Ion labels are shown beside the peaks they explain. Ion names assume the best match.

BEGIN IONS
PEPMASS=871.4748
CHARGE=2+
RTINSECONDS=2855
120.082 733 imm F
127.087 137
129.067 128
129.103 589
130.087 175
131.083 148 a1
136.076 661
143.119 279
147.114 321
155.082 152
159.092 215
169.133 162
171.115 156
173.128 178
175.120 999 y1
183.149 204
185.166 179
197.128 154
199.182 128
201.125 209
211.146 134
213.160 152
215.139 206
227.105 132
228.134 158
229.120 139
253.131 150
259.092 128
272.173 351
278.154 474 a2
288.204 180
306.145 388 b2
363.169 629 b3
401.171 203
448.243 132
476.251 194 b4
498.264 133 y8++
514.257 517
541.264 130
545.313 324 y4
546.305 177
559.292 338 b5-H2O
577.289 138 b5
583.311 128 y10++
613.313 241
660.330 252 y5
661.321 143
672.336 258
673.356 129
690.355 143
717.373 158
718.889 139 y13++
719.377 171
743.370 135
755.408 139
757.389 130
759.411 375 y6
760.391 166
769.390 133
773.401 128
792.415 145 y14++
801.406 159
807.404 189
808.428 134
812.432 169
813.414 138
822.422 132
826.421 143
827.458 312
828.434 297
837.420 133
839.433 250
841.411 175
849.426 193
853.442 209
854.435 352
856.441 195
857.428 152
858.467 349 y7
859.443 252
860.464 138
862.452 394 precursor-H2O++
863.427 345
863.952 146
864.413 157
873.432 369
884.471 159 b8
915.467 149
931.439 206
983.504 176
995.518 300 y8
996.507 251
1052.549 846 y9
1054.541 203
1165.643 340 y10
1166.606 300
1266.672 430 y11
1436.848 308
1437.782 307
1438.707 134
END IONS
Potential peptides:
* [+57.0215]-TFGLTLGHVVDEIQR [moderate]

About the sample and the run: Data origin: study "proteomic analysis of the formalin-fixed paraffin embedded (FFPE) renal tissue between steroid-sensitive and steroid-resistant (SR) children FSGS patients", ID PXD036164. The sample was obtained from Homo sapiens. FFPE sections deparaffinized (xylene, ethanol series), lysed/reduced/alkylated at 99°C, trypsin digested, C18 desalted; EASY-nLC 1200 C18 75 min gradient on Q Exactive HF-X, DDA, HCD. Sample conditions: material: kidney biopsy, formalin-fixed paraffin-embedded; clinical group: focal segmental glomerulosclerosis (children). Protein cleavage by trypsin. Fragmentation used: HCD.